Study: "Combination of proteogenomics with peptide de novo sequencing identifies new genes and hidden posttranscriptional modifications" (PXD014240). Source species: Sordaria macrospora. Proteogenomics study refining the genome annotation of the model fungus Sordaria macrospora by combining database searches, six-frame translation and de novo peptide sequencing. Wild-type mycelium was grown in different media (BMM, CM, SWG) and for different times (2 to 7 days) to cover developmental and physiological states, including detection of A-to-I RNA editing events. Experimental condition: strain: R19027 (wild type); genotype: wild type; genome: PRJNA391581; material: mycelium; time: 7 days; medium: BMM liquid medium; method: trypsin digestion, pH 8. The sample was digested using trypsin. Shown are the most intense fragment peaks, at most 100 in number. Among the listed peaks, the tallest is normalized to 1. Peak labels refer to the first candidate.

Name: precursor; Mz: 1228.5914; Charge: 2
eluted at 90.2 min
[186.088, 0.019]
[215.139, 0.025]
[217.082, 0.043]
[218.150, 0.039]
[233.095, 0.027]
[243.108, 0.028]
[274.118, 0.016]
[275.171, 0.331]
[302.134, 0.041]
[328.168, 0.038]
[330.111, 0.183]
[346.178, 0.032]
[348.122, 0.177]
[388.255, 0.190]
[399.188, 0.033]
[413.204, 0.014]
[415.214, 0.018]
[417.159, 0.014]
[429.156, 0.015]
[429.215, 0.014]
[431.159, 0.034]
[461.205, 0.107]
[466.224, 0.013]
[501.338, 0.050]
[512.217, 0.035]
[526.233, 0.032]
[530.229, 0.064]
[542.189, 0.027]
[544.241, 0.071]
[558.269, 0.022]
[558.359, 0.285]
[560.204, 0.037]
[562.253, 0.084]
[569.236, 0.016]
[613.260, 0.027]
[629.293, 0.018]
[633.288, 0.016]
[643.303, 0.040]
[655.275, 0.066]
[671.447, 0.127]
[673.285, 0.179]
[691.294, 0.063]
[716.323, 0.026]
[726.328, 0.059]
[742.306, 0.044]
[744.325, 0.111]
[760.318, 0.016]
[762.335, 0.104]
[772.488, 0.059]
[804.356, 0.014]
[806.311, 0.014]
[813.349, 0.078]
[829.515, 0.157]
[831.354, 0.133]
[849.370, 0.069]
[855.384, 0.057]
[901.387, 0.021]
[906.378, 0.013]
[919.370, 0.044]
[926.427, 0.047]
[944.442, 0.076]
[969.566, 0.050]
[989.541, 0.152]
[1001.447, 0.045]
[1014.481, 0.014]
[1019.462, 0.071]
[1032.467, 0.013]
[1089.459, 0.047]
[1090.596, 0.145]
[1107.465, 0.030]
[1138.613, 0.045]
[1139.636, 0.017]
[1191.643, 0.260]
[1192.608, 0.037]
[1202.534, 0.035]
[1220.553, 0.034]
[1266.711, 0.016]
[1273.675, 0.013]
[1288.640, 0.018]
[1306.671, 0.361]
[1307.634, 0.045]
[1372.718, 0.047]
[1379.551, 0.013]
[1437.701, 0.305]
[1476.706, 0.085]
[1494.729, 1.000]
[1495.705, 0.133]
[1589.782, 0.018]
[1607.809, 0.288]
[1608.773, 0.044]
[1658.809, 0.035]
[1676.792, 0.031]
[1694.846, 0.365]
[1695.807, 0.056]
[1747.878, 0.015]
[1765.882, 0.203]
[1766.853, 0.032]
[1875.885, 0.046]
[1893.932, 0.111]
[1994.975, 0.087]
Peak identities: y2 (218.150), y3 (275.171), y4 (388.255), y5 (501.338), y6 (558.359), y7 (671.447), y8 (772.488), y9 (829.515), y10 (989.541), y11 (1090.596), y12 (1191.643), y13 (1306.671), y14 (1437.701), y15 (1494.729), y16 (1607.809), y17 (1694.846), y18 (1765.882), b2 (217.082), b3 (348.122), b4 (461.205), b5 (562.253), b6 (691.294), b7 (762.335), b8 (849.370), b10 (1019.462), y13-H2O (1288.640), y15-H2O (1476.706), y16-H2O (1589.782), y18-H2O (1747.878), b3-H2O (330.111), b5-H2O (544.241), b6-H2O (673.285), b7-H2O (744.325), b8-H2O (831.354), b9-H2O (944.442), b10-H2O (1001.447), internal LT (215.139), internal TM (233.095), internal TEA (302.134), internal TML-H2O (328.168), internal TML (346.178)
Candidate: DTMLTEASLGMDTTC[+57.0215]GTLGLIGAK
Confidence: almost certain, 99%
Modifications: carbamidomethylation on C15 | Calculated monoisotopic mass: 2455.1644 Da | Precursor mass error: +1.5 ppm | Bonds covered: 21 of 23 | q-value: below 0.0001 | Protein match: Amidase domain-containing protein (SMACR_07005, A0A8S8ZT19) | Precursor neutral mass: 2455.168 Da | Stretches of unproven order: D1-T2, A23-K24